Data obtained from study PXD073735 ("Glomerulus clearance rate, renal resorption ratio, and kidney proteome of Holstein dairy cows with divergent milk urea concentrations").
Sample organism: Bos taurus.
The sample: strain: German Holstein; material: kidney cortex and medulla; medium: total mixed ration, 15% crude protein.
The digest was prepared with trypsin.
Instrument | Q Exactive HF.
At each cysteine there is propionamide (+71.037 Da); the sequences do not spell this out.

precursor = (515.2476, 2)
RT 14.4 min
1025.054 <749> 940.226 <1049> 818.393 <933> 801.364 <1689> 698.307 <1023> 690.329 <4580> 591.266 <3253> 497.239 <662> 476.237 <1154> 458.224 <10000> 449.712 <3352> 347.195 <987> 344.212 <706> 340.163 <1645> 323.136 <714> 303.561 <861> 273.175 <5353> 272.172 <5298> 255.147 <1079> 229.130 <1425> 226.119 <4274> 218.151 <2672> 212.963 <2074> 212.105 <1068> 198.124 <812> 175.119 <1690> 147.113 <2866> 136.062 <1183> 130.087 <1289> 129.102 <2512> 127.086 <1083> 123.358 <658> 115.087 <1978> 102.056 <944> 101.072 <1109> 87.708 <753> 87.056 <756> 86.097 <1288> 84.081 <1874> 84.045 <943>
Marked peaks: y1 +K at 147.113; y2 +A at 218.151; y3 +E at 347.195; y4 +E at 476.237; y5 +D at 591.266; y6 +V at 690.329; y7 +Q at 818.393; y8^2 +P at 458.224; b3 +GGP at 212.105; b4 +Q at 340.163; y1-H2O at 129.102; y1-NH3 at 130.087; y7-NH3 at 801.364; y8-NH3^2 at 449.712; b4-NH3 at 323.136; a2 at 87.056; int PQ-CO at 198.124; int PQ at 226.119; int PQVDEE at 698.307; immonium E-H2O at 84.045; immonium K-NH3 at 84.081; immonium Q at 101.072; immonium E at 102.056
Best hit: GGPQVDEEAK [almost certain, 99%]
Modified residues: none; Calculated mass: 1028.4775 Da; Mass error: +3.1 ppm; Matched intensity: 64%; Cleavages seen: 8 of 9; Source protein: AP-1 complex subunit gamma (AP1G2, F6QYT8); Residues: 690-699; Organism: Bos taurus; Observed mass: 1028.481 Da; Stretches of unproven order: none